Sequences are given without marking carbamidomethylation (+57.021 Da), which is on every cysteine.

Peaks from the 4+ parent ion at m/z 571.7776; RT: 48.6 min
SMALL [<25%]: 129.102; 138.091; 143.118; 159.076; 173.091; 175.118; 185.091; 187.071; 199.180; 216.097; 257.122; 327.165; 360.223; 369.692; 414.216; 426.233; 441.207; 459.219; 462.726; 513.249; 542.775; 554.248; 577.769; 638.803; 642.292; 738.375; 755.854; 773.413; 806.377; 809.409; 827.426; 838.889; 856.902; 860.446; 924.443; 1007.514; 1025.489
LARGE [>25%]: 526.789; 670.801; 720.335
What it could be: unknown
Measured neutral mass: 2283.081 Da

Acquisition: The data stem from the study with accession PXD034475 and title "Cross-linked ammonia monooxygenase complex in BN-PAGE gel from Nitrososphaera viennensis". Species: Nitrososphaera viennensis EN76. Recorded for this sample: strain: EN76; material: membrane protein complex (ammonia monooxygenase band); treatment: DSSO cross-linking; medium: freshwater medium with ammonium chloride and pyruvate, continuous culture; extract: DDM membrane extract, BN-PAGE band 7. Digestion enzyme: trypsin. Peptides were fragmented with HCD and the spectra were recorded on Q Exactive HF.